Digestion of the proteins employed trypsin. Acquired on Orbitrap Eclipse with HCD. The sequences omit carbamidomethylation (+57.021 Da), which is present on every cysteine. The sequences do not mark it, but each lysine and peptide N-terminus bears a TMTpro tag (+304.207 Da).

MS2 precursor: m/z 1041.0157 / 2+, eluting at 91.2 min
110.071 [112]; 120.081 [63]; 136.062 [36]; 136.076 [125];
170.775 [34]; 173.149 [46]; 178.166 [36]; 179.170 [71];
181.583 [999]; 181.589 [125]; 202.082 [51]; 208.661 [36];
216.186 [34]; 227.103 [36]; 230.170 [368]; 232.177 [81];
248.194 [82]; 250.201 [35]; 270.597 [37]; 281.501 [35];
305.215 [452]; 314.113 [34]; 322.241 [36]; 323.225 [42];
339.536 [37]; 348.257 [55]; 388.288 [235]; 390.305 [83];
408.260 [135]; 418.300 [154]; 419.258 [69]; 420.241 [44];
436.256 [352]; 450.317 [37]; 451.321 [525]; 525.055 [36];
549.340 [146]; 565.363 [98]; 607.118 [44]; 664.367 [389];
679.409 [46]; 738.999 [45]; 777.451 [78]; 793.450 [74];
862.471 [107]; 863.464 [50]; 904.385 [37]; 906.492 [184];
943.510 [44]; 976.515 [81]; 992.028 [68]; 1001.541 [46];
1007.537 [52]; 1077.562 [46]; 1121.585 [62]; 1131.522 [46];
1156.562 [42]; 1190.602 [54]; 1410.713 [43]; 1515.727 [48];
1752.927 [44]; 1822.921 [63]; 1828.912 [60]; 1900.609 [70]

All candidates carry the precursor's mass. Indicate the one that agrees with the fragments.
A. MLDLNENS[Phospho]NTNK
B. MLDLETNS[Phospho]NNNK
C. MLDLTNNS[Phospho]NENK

B: MLDLETNS[Phospho]NNNK. Tally of matched b and y ions: 6 for A, 11 for B and 6 for C.

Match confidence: 99%
Labelled peaks: cleaved tag (305.215) | a1 (408.260) | b1 (436.256) | y1 (451.321) | b2 (549.340) | y2 (565.363) | b3 (664.367) | y3 (679.409) | b4 (777.451) | y4 (793.450) | y5-H3PO4 (862.471) | b5 (906.492) | y6-H3PO4 (976.515) | precursor-H3PO4 2+ (992.028) | b6 (1007.537) | y7-H3PO4 (1077.562) | b7 (1121.585) | b8-H3PO4 (1190.602)